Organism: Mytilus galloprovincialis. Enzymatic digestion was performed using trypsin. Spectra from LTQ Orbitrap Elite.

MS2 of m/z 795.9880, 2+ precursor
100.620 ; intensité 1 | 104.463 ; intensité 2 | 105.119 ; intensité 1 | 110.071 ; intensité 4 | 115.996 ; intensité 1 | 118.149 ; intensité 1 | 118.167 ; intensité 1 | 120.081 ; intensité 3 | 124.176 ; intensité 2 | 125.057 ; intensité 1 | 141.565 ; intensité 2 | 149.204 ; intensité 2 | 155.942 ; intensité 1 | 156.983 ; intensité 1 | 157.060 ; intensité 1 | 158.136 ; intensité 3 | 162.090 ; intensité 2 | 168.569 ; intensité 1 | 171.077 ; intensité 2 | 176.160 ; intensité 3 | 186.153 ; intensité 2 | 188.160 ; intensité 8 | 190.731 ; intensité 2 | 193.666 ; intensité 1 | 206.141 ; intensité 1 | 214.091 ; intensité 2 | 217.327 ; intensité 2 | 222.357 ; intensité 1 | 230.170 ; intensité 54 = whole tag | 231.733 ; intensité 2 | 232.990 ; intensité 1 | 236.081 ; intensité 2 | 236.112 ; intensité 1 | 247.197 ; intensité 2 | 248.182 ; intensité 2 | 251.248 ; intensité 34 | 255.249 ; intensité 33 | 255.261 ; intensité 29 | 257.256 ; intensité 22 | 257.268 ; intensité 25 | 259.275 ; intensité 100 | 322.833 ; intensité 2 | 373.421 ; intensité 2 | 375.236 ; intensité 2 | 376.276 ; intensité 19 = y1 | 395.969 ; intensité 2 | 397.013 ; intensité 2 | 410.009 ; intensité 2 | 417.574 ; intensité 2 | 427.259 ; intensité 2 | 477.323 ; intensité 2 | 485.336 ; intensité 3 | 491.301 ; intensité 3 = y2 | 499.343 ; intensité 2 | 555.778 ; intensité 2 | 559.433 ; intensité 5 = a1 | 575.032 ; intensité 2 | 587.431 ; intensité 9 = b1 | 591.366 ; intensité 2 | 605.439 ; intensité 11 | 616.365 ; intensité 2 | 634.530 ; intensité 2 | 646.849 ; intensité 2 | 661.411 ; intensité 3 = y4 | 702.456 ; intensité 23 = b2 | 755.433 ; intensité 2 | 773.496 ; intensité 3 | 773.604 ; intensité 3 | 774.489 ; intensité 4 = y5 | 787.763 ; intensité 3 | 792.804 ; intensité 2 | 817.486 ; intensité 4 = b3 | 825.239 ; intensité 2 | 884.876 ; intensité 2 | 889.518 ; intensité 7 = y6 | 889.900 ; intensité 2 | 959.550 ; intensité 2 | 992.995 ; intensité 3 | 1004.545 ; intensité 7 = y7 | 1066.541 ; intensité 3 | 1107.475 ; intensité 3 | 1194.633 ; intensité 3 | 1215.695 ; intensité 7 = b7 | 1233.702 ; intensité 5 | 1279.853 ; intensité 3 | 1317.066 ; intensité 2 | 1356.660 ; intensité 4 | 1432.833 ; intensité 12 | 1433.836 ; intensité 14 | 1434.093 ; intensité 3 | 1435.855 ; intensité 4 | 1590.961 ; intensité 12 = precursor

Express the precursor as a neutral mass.
1589.961 Da; that is (m/z − 1.00728) times 2.

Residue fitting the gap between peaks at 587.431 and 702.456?
That is a gap of 115.025, so it matches asparagine (N) with deamidation (residue mass 115.027).

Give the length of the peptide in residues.
Its length is 8 residues.

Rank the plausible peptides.
(tmt)-K(tmt)N(deam)DLGLDK(tmt)
Match confidence: secure, 99%
Other contenders: none in contention

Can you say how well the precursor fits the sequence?
Referenced to the computed m/z of 795.9871, the error is +1.1 ppm.

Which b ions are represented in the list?
b1, b2, b3 and b7.